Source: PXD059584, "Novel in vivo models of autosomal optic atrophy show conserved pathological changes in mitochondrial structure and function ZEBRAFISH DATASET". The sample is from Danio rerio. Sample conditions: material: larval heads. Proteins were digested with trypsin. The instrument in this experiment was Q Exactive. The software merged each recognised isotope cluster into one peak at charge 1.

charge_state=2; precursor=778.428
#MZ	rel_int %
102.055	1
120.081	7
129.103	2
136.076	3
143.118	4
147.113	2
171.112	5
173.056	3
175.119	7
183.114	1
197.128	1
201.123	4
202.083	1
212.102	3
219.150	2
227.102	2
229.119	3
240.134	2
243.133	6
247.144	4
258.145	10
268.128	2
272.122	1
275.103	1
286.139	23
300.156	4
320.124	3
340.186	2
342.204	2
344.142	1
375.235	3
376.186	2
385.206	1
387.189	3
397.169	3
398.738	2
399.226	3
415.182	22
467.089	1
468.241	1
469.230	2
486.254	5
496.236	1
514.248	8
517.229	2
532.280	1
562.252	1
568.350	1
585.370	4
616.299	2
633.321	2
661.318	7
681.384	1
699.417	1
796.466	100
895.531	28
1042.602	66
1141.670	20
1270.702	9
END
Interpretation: DGLEVFVPNPLSIR
Match confidence: 0.99
PTMs: none
Chemical formula: C71H114N18O21
Intensity explained: 92%
Bonds covered: 10 of 13
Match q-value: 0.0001
Protein match: Titin isoform X1 (ttn.2, A0AC58GHF7)
Protein positions: 12040-12053
Organism: Danio rerio
Residues whose order the peaks leave open: D1-G2, P10-L11, S12-I13
Fragment assignments: 175.119 [y1]; 375.235 [y3]; 585.370 [y5]; 699.417 [y6]; 796.466 [y7]; 398.738 [y7^2]; 895.531 [y8]; 1042.602 [y9]; 1141.670 [y10]; 1270.702 [y11]; 173.056 [b2]; 286.139 [b3]; 415.182 [b4]; 514.248 [b5]; 661.318 [b6]; 568.350 [y5-NH3]; 268.128 [b3-H2O]; 397.169 [b4-H2O]; 496.236 [b5-H2O]; 258.145 [a3]; 387.189 [a4]; 486.254 [a5]; 633.321 [a6]; 143.118 [GL-CO internal]; 171.112 [GL internal]; 183.114 [LS-H2O internal]; 197.128 [VP internal]; 201.123 [LS internal]; 212.102 [PN internal]; 219.150 [VF-CO internal]; 229.119 [EV internal]; 243.133 [LE internal]; 247.144 [VF internal]; 300.156 [GLE internal]; 342.204 [LEV internal]; 376.186 [EVF internal]; 399.226 [GLEV internal]; 102.055 [imm. E]; 120.081 [imm. F]